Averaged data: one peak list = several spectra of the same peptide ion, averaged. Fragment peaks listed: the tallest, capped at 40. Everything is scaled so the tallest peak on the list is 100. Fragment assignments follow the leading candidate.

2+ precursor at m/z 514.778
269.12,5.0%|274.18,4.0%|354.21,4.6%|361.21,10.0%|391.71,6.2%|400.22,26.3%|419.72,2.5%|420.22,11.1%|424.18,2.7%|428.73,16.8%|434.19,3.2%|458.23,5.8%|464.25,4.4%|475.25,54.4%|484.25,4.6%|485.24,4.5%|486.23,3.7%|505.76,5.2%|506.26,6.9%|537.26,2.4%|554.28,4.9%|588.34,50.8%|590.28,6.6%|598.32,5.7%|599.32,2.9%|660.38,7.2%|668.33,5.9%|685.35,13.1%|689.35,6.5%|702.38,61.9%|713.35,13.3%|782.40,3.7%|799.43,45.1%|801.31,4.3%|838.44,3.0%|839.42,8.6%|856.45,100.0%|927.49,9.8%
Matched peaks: 274.18 y2+; 361.21 y3+; 475.25 y4+; 588.34 y5+; 702.38 y6+; 799.43 y7+; 400.22 y7++; 856.45 y8+; 428.73 y8++; 927.49 y9+; 464.25 y9++; 554.28 b6+; 668.33 b7+; 458.23 y4-NH3+; 685.35 y6-NH3+; 782.40 y7-NH3+; 391.71 y7-NH3++; 838.44 y8-H2O+; 839.42 y8-NH3+; 419.72 y8-H2O++; 420.22 y8-NH3++; 424.18 b5-NH3+; 537.26 b6-NH3+; 505.76 p-H2O++; 269.12 internal-GPN
Shortlist: {"TAGPNLNSVR": "confident, 99%"}
Order taken from the database: V9-R10

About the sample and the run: Sampled organism(s): Zea mays. MS2 fragmentation method: CID.